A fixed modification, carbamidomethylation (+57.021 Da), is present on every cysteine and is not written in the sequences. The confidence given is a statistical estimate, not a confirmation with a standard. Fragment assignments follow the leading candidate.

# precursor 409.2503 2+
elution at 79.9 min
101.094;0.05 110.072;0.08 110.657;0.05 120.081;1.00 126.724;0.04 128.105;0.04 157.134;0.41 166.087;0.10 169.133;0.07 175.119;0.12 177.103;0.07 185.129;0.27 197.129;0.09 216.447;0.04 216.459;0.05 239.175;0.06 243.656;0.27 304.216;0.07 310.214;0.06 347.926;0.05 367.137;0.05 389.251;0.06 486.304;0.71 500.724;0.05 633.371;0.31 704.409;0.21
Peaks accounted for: 120.081 is imm. F | 157.134 is a2 | 175.119 is y1 | 185.129 is b2 | 243.656 is y4(2+) | 389.251 is y3 | 486.304 is y4 | 633.371 is y5 | 704.409 is y6
Top candidate: LAFPTLR - 0.99
Mods: none
Elemental formula: C39H64N10O9
Monoisotopic mass: 816.4858 Da
Mass error: +0.3 ppm
Cleavages seen: 5 of 6
Taxon: Homo sapiens
Order not shown by the fragments: T5-L6

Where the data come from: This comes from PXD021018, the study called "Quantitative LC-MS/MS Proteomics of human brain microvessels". The specimen is from Homo sapiens. Protein cleavage by trypsin. For these measurements the instrument was Q Exactive HF and fragmentation was done by HCD.